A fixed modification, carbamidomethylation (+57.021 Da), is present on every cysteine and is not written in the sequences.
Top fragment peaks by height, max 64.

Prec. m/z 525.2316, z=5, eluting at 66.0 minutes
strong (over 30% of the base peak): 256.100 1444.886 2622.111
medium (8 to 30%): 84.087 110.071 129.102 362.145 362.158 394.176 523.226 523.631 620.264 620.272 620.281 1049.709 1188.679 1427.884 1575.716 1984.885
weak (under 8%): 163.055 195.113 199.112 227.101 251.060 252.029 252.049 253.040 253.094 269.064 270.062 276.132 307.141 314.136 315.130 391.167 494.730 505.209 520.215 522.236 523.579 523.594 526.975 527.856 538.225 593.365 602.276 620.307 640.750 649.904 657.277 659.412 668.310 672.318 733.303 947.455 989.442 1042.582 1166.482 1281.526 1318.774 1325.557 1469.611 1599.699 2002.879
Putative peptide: M[+15.9949]KDEHNQEHDHLSQKEPESCK, probable
Mods: oxidation on M1 | Elemental formula: C105H164N34O41S2 | Theoretical neutral mass: 2621.1235 Da | Share of listed intensity explained: 22% | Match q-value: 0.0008 | Source protein: Protein GrpE (grpE, A0AAE7DTC8) | Protein positions: 1-21 | Organism: Helicobacter pylori | Neutral mass: 2621.122 Da | Residues the ladder does not order: M1-D3, N6-D10, H11-E16, C20-K21
Peak labels: 110.071: imm H; 129.102: y1-H2O; 307.141: y2; 391.167: b3; 394.176: y3; 494.730: y8-NH3 2+; 505.209: y4-H2O; 520.215: b4; 523.226: y4; 602.276: y5-H2O; 620.272: y5; 640.750: b10 2+; 657.277: b5; 668.310: b16 3+; 1599.699: b13-H2O; 1984.885: b16-H2O; 2002.879: b16

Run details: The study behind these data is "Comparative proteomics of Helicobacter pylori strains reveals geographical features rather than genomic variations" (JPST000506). Protease used: trypsin.